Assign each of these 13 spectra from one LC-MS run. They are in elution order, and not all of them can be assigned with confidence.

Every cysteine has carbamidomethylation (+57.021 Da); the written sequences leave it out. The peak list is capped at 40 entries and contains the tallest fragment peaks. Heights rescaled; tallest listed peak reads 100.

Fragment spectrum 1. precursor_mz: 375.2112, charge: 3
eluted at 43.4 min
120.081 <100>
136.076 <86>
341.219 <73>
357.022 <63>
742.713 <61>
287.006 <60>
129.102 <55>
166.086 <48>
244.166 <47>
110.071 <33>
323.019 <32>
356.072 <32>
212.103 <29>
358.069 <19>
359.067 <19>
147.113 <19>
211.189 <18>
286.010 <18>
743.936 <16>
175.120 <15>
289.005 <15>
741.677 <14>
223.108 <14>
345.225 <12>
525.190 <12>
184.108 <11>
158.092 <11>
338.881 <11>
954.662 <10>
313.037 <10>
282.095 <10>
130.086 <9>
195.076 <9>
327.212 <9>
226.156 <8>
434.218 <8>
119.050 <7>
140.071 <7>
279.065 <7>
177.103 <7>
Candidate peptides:
#1 KVDLDPNPPK at M+1 | 70%
Fragment ions:
- y3, 341.219
- y1-H2O, 129.102
- y2, 244.166
- y1, 147.113
- y1-NH3, 130.086
- y2-H2O, 226.156

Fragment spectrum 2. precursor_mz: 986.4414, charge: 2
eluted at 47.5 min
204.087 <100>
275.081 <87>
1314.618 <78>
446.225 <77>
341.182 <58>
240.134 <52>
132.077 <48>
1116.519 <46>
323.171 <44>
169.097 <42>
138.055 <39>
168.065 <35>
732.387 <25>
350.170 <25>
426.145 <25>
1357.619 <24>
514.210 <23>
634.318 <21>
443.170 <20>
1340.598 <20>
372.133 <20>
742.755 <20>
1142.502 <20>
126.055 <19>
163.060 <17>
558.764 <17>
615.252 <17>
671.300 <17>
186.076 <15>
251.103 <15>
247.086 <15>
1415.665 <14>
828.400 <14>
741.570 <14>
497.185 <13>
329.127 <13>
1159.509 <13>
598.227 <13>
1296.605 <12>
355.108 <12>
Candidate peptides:
#1 NCPAAQ[Deamidated]PTPADDGTKPSDK at M+1 | 70%
#2 NCPAAQPTPADDGTKPSDK at M+2 | 10%
Either deamidation, or the instrument picked a heavier isotope.
Fragment ions (first sequence):
- b2, 275.081
- y4, 446.225
- int PAA, 240.134
- y7, 732.387
- b4-NH3, 426.145
- b5, 514.210
- b4, 443.170
- b3, 372.133
- a2, 247.086
- b5-NH3, 497.185
- int CPA, 329.127
- b3-NH3, 355.108

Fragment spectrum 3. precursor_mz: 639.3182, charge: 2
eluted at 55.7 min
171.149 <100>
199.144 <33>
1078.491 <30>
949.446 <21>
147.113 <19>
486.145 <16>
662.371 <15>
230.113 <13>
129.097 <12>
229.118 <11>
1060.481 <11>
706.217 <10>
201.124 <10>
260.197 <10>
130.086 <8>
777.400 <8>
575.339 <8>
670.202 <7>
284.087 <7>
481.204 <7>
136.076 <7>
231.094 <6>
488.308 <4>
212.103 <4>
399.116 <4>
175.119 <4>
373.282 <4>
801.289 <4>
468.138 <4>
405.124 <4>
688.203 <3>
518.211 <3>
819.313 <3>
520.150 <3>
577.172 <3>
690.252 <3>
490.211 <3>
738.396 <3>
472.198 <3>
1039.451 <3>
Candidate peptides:
#1 VVEGDDSSDIIK at M+1 | 99%
Calculated mass: 1275.6194 Da
Cleavages seen: 9 of 11
Order not shown by the fragments: G4-D5
Fragment ions:
- a2, 171.149
- b2, 199.144
- y10, 1078.491
- y9, 949.446
- y1, 147.113
- y6, 662.371
- int VE, 229.118
- y10-H2O, 1060.481
- int VE-CO, 201.124
- y2, 260.197
- y1-NH3, 130.086
- y7, 777.400
- y5, 575.339
- y4, 488.308
- y3, 373.282
- int DDSS, 405.124

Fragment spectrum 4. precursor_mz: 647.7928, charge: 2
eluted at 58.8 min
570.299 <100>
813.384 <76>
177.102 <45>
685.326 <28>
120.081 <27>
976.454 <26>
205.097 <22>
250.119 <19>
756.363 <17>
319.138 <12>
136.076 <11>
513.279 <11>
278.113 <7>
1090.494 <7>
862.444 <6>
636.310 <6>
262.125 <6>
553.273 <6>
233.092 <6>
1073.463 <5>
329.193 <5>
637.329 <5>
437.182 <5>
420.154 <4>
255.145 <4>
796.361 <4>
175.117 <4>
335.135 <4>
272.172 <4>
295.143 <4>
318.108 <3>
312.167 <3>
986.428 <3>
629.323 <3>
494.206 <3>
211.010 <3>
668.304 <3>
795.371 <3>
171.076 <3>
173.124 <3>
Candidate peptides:
#1 GFNYGAN[Deamidated]GPSGPR | 99%
Calculated mass: 1293.5738 Da
Error: -2.1 ppm
Cleavages seen: 10 of 12
Order not shown by the fragments: G1-F2, P9-S10
Fragment ions:
- y6, 570.299
- y9, 813.384
- a2, 177.102
- y7, 685.326
- imm(F), 120.081
- y10, 976.454
- b2, 205.097
- int NY-CO, 250.119
- y8, 756.363
- b3, 319.138
- imm(Y), 136.076
- y5, 513.279
- int NY, 278.113
- y11, 1090.494
- y6-NH3, 553.273
- y11-NH3, 1073.463
- y3, 329.193
- y2-NH3, 255.145
- y9-NH3, 796.361
- y1, 175.117
- int NYG, 335.135
- y2, 272.172
- y3-NH3, 312.167
- y7-NH3, 668.304
- y9-H2O, 795.371

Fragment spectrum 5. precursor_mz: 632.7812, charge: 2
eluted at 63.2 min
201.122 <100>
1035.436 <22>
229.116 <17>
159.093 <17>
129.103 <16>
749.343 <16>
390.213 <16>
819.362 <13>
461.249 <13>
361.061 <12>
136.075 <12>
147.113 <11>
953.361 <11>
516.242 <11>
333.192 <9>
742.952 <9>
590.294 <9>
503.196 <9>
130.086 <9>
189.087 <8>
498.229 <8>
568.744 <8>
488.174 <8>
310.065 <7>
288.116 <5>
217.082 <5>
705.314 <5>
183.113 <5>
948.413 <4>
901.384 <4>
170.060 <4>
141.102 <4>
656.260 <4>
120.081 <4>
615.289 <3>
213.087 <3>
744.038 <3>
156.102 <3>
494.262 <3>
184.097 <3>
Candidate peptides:
#1 DLSENDEAGWK at M+1 | 99%
Calculated mass: 1262.5415 Da
Cleavages seen: 9 of 10
Order not shown by the fragments: D1-L2
Fragment ions:
- a2, 201.122
- y9, 1035.436
- b2, 229.116
- imm(W), 159.093
- y1-H2O, 129.103
- y3, 390.213
- y7, 819.362
- y4, 461.249
- y1, 147.113
- y2, 333.192
- y5, 590.294
- y1-NH3, 130.086
- int SE-CO, 189.087
- int SE, 217.082
- y6, 705.314
- y8, 948.413

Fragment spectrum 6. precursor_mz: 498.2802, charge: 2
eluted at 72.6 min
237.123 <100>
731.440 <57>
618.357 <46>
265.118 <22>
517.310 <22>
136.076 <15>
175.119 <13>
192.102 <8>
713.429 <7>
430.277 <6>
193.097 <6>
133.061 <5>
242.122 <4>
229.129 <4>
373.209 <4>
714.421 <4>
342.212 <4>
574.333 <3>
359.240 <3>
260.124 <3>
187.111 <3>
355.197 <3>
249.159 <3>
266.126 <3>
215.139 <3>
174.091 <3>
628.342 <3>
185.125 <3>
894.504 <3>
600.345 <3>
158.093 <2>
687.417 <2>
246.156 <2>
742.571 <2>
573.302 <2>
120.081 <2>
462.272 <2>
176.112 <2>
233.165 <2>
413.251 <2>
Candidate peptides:
#1 TYLTSALAR | 99%
Calculated mass: 994.5447 Da
Error: +1.1 ppm
Cleavages seen: 8 of 8
Order not shown by the fragments: none
Fragment ions:
- a2, 237.123
- y7, 731.440
- y6, 618.357
- b2, 265.118
- y5, 517.310
- imm(Y), 136.076
- y1, 175.119
- y7-H2O, 713.429
- y4, 430.277
- y2-NH3, 229.129
- int LTSA, 373.209
- y7-NH3, 714.421
- y3-NH3, 342.212
- y3, 359.240
- int TSA, 260.124
- int LT, 215.139
- y8, 894.504
- y6-H2O, 600.345
- y1-NH3, 158.093
- y2, 246.156
- y4-NH3, 413.251

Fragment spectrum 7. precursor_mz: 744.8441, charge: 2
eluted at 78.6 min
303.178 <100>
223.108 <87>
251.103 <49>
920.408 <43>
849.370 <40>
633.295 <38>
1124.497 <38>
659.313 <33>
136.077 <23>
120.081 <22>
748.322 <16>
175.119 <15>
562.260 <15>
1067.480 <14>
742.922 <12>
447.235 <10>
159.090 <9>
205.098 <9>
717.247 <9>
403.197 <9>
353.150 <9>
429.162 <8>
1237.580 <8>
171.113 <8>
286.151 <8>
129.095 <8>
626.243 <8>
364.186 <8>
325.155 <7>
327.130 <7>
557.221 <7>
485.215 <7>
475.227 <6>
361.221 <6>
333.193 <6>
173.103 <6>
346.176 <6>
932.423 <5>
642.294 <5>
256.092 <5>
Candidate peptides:
#1 SYLGFATDASGDQR at M+1 | 99%
Calculated mass: 1486.6688 Da
Cleavages seen: 11 of 13
Order not shown by the fragments: S1-Y2, G11-D12
Fragment ions:
- y2, 303.178
- a2, 223.108
- b2, 251.103
- y9, 920.408
- y8, 849.370
- y6, 633.295
- y11, 1124.497
- imm(Y), 136.077
- imm(F), 120.081
- y7, 748.322
- y1, 175.119
- y5, 562.260
- y10, 1067.480
- int GF, 205.098
- b4-H2O, 403.197
- y12, 1237.580
- int LG, 171.113
- y2-NH3, 286.151
- b3, 364.186
- y4, 475.227
- b3-H2O, 346.176

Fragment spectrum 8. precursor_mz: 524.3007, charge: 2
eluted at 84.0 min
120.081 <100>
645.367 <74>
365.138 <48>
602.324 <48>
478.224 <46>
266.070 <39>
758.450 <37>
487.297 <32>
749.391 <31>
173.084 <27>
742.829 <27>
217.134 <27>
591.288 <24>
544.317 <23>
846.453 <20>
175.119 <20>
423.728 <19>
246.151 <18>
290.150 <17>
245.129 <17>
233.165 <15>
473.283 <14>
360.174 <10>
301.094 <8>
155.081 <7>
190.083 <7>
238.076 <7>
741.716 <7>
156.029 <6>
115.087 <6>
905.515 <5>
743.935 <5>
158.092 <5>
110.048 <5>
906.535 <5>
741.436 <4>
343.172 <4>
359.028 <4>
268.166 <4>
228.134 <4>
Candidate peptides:
#1 AAFLTALNAR | 99%
Calculated mass: 1046.5873 Da
Error: -0.4 ppm
Cleavages seen: 6 of 9
Order not shown by the fragments: L7-A9
Fragment ions:
- imm(F), 120.081
- y6, 645.367
- y7, 758.450
- y5, 544.317
- y1, 175.119
- b3, 290.150
- y4, 473.283
- a2, 115.087
- y8, 905.515
- y1-NH3, 158.092
- y3-NH3, 343.172

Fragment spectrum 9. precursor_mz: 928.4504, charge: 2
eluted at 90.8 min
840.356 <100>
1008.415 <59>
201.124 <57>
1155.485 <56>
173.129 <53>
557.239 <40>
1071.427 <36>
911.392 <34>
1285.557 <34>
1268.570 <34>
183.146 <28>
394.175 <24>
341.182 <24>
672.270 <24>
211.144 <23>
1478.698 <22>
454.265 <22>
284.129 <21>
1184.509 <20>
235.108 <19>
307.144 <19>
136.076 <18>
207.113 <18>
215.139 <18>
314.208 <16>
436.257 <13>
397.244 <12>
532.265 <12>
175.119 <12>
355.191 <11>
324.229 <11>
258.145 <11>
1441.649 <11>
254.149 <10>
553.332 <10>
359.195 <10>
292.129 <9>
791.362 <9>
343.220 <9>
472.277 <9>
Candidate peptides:
#1 TVLTGVTLCAPAN[Deamidated]YSCK | 99%
Calculated mass: 1854.8856 Da
Error: +0.4 ppm
Cleavages seen: 13 of 16
Order not shown by the fragments: T1-V2, P11-A12, C16-K17
Fragment ions:
- y7, 840.356
- b2, 201.124
- a2, 173.129
- y4, 557.239
- y9, 1071.427
- y8, 911.392
- y11, 1285.557
- y3, 394.175
- y5, 672.270
- b5-H2O, 454.265
- y10, 1184.509
- y2, 307.144
- imm(Y), 136.076
- int LT, 215.139
- b3, 314.208
- b4-H2O, 397.244
- int TGV, 258.145
- y13, 1441.649
- b6-H2O, 553.332
- int TGVT, 359.195
- b5, 472.277

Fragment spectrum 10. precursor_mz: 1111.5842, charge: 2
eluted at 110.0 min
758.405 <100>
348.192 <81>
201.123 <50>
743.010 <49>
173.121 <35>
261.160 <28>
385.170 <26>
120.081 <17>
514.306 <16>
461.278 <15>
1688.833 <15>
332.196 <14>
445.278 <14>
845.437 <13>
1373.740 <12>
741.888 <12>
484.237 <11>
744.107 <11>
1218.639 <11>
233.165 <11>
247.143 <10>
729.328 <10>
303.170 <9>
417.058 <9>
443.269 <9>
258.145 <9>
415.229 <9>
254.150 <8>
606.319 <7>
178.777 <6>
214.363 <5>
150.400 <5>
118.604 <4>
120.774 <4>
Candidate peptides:
#1 TVFLAPSNTAFEALPSEAVQK at M+2 | 90%
Calculated mass: 2219.1474 Da
Cleavages seen: 6 of 20
Order not shown by the fragments: T1-V2, A5-A10, F11-L14, P15-E17, A18-K21
Fragment ions:
- y7, 758.405
- b3, 348.192
- b2, 201.123
- int FL, 261.160
- int PSEA, 385.170
- imm(F), 120.081
- b5-H2O, 514.306
- b4, 461.278
- int FLA, 332.196
- y4, 445.278
- y11, 1218.639
- int FL-CO, 233.165
- int VF, 247.143
- b4-H2O, 443.269
- y2-NH3, 258.145

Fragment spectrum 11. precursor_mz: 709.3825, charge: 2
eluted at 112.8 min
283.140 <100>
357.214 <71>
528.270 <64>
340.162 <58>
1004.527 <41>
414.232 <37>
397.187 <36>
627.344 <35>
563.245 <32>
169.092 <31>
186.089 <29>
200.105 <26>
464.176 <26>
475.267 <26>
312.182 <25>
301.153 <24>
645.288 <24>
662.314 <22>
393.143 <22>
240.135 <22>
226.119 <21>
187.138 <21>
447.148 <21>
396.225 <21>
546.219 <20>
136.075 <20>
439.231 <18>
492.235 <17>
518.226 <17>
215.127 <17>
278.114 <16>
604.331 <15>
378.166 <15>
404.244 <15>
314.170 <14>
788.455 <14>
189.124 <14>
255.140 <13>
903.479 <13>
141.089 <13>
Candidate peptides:
#1 [Carbamyl]-GVTITDALEAGSIK | 85%
Calculated mass: 1416.7460 Da
Error: +3.1 ppm
Cleavages seen: 7 of 13
Order not shown by the fragments: G1-V2, A7-L8, E9-A10, G11-K14
Fragment ions:
- b3-H2O, 283.140
- y10, 1004.527
- b4, 414.232
- b2, 200.105
- b3, 301.153
- b4-H2O, 396.225
- y6, 604.331
- y4, 404.244
- int ALE, 314.170
- y8, 788.455
- y9, 903.479

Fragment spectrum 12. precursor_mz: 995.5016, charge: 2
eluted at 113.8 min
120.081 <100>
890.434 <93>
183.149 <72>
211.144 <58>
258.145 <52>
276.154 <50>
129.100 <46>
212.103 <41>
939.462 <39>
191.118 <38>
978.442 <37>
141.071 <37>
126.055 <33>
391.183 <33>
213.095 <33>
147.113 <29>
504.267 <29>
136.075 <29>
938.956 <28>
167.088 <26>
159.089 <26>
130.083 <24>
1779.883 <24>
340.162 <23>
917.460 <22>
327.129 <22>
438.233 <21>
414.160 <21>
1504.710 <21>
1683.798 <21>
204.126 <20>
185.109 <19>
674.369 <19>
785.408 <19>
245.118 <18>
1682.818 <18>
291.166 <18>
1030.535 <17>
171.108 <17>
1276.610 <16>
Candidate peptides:
#1 IPPPFYNMIDQGLLDEK | 99%
Calculated mass: 1988.9918 Da
Error: -1.6 ppm
Cleavages seen: 10 of 16
Order not shown by the fragments: P4-M8, D10-Q11, G12-L13
Fragment ions:
- imm(F), 120.081
- y15++, 890.434
- a2, 183.149
- b2, 211.144
- y2-H2O, 258.145
- y2, 276.154
- y16++ iso1, 939.462
- y3, 391.183
- y1, 147.113
- y4, 504.267
- imm(Y), 136.075
- y16++, 938.956
- y15, 1779.883
- y8, 917.460
- y6, 674.369
- y7-NH3, 785.408
- y14, 1682.818
- y9, 1030.535

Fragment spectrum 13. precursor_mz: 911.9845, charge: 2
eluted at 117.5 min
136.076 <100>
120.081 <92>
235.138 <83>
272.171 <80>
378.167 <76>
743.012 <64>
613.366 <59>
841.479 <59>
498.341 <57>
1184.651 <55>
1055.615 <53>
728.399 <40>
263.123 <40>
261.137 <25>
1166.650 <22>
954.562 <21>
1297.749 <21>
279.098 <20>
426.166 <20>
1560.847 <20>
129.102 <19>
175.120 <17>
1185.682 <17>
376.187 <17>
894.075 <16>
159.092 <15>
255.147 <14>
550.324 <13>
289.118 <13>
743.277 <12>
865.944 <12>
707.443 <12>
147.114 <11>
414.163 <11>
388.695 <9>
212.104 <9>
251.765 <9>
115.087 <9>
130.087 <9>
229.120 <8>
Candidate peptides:
#1 VYDFLETLLDDLLPR at M+1 | 99%
Calculated mass: 1820.9560 Da
Cleavages seen: 11 of 14
Order not shown by the fragments: V1-D3
Fragment ions:
- imm(Y), 136.076
- imm(F), 120.081
- y2, 272.171
- b3, 378.167
- y5, 613.366
- y7, 841.479
- y4, 498.341
- y10, 1184.651
- y9, 1055.615
- y6, 728.399
- y10-H2O, 1166.650
- y8, 954.562
- y11, 1297.749
- int YD, 279.098
- int YDF, 426.166
- y1, 175.120
- int DFL, 376.187
- y2-NH3, 255.147
- int LD, 229.120

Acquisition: The sample was obtained from Cercospora armoraciae. The sample: material: hyphal exudate droplets; medium: potato dextrose agar; time: 20 days growth. Digestion enzyme: trypsin. MS used: Orbitrap Fusion Lumos.